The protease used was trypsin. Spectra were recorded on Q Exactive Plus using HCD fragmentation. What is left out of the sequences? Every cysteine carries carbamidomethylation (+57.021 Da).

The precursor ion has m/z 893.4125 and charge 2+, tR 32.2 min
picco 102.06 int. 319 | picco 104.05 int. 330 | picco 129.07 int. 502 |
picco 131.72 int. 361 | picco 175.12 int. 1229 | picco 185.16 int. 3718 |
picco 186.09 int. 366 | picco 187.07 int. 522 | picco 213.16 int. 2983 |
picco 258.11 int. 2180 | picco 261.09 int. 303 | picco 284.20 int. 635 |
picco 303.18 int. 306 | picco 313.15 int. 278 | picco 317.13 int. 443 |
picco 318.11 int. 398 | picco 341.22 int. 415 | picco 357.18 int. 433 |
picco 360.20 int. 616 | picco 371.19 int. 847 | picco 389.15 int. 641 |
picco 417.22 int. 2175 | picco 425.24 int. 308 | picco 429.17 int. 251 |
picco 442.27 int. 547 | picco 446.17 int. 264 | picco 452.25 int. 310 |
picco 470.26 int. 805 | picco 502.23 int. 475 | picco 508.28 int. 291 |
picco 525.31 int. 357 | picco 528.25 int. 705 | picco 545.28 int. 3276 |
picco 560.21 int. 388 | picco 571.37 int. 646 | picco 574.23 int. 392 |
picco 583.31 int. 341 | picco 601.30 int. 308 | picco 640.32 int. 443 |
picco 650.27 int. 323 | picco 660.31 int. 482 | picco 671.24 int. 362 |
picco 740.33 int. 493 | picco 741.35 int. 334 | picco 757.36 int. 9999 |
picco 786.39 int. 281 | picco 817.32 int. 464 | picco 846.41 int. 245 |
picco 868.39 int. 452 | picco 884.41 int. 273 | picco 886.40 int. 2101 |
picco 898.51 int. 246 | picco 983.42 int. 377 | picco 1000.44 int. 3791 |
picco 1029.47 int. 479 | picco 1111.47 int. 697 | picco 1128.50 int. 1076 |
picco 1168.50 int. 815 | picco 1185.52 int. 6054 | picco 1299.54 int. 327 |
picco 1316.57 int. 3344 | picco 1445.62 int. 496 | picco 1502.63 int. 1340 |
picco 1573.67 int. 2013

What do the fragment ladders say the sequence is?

A neutral mass of 1784.810 Da follows from the precursor at m/z 893.4125 with charge 2+.

y ladder, starting at 19.018 for water plus a proton, read from the C-terminus:
y1 175.12: +156.10 = R
y2 303.18: +128.06 = Q
y3 360.20: +57.02 = G
y4 417.22: +57.02 = G
y5 545.28: +128.06 = Q
y6 660.31: +115.03 = D
y7 757.36: +97.05 = P
y8 886.40: +129.04 = E
y9 1000.44: +114.04 = N
y10 1128.50: +128.06 = Q
y11 1185.52: +57.02 = G
y12 1316.57: +131.05 = M
y13 1445.62: +129.05 = E
y14 1502.63: +57.01 = G
y15 1573.67: +71.04 = A
Beyond the last y ion, up to the whole peptide (MH+): 212.15 = a gap that may be L/I + V (this step gives no order)

b ladder as read from the N-terminus, with a proton (1.007) as the base:
b2 213.16: +212.15 = a gap that may be L/I + V (this step gives no order)
b3 284.20: +71.04 = A
b4 341.22: +57.02 = G
b5 470.26: +129.04 = E
b6 601.30: +131.04 = M
b8 786.39: +185.09 = a gap that may be A + N, or G + Q (this step gives no order)
b10 1029.47: +243.08 = a gap that may be D + Q, or E + N (this step gives no order)

Partial sequence: [212.15 Da]AGEMGQNEPDQGGQR.

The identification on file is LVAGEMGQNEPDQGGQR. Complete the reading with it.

LV weighs 212.152, for the gap of 212.15.
Its calculated mass is 1784.811 Da, and the precursor gives 1784.810.

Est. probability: 99%
Labelled peaks:
175.12: y1
303.18: y2
360.20: y3
417.22: y4
545.28: y5
660.31: y6
757.36: y7
886.40: y8
1000.44: y9
1128.50: y10
1185.52: y11
1316.57: y12
1445.62: y13
1502.63: y14
1573.67: y15
213.16: b2
284.20: b3
341.22: b4
470.26: b5
601.30: b6
786.39: b8
1029.47: b10
528.25: y5-NH3
740.33: y7-NH3
868.39: y8-H2O
983.42: y9-NH3
1111.47: y10-NH3
1168.50: y11-NH3
1299.54: y12-NH3
650.27: y12-NH3++
452.25: b5-H2O
640.32: b7-H2O
185.16: a2
442.27: a5
884.41: precursor-H2O++
129.07: internal AG
186.09: internal GQ
187.07: internal GE
258.11: internal AGE
261.09: internal EM
317.13: internal MGQ
318.11: internal GEM
357.18: internal VAGE
389.15: internal AGEM
429.17: internal GQNE
446.17: internal EMGQ
102.06: imm E
104.05: imm M